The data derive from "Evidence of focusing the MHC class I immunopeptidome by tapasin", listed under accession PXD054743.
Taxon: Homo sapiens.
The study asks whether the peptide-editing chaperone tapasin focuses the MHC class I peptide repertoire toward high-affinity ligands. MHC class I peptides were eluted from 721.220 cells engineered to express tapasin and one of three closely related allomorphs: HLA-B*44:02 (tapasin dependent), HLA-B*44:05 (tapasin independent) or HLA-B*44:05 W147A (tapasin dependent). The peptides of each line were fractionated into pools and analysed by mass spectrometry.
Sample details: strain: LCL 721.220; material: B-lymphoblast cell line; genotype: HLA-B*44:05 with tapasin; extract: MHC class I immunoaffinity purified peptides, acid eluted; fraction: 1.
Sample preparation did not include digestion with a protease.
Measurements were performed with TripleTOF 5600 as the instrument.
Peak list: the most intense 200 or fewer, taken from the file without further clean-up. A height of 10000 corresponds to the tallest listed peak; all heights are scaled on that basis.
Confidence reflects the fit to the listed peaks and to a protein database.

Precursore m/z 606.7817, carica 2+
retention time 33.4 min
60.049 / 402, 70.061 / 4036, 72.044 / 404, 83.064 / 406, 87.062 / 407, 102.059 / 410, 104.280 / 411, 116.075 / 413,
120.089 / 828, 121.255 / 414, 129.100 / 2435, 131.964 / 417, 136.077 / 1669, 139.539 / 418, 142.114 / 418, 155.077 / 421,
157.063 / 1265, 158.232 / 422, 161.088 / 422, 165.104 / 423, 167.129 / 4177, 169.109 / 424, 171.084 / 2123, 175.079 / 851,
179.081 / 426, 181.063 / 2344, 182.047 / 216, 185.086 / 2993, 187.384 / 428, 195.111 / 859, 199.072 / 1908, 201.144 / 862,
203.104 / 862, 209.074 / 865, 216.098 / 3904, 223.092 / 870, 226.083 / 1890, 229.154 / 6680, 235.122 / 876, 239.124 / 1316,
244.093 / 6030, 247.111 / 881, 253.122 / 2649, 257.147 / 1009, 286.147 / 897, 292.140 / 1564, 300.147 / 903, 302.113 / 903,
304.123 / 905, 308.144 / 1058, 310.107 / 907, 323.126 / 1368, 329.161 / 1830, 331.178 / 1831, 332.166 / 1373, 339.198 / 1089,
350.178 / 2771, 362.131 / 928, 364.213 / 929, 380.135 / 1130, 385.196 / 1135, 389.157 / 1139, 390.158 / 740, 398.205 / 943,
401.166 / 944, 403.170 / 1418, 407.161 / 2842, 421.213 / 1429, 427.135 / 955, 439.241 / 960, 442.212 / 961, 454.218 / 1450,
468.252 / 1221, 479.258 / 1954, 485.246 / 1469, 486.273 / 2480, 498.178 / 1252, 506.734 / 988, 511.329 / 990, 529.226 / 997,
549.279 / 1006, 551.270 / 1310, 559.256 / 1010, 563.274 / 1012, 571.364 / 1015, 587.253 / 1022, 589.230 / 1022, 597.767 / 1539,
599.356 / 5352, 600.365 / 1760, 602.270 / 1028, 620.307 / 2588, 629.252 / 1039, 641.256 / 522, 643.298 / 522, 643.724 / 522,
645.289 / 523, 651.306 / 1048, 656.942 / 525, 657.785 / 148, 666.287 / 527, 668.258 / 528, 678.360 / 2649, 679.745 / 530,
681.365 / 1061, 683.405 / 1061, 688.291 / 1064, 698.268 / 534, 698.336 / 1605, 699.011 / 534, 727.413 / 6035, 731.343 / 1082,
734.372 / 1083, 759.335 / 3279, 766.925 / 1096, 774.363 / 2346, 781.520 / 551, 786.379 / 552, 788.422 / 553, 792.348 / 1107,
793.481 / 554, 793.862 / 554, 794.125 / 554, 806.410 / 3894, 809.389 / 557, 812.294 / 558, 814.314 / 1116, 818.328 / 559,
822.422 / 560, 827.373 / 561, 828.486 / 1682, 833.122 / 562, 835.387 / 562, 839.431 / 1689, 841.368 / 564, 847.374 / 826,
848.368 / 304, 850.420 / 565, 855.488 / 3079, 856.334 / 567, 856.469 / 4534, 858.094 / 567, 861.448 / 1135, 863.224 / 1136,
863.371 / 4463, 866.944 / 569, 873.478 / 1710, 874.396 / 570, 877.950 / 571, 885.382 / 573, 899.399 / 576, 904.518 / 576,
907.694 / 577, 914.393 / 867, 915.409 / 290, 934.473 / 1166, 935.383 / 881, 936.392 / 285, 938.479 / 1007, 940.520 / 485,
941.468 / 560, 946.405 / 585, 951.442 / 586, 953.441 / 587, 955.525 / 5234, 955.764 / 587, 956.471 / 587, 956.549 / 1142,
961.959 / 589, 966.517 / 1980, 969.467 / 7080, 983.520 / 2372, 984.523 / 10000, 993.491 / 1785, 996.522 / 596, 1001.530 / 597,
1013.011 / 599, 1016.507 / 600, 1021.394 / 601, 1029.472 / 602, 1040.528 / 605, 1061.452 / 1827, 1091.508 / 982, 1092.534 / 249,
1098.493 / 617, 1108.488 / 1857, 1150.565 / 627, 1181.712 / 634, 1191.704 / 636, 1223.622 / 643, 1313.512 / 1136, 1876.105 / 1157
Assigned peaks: 253.122 y2 +SF | 350.178 y3 +P | 421.213 y4 +A | 678.360 y6 +KE | 806.410 y7 +Q | 969.467 y8 +Y | 485.246 y8^2 | 244.093 b2 +NE | 407.161 b3 +Y | 792.348 b6 +QKE | 332.166 y3-H2O | 226.083 b2-H2O | 389.157 b3-H2O | 774.363 b6-H2O | 1029.472 b9-H2O | 216.098 a2 | 597.767 precursor-H2O^2 | 136.077 immonium Y
Leading candidate: NEYQKEAPSF (high, 98%)
Formula: C54H77N13O19 | Monoisotopic mass: 1211.5459 Da | Precursor mass error: +2.5 ppm | Matched intensity: 18% | Backbone bonds with an ion: 6 of 9 | Protein's organism: Homo sapiens | Stretches of unproven order: N1-E2, K5-E6, S9-F10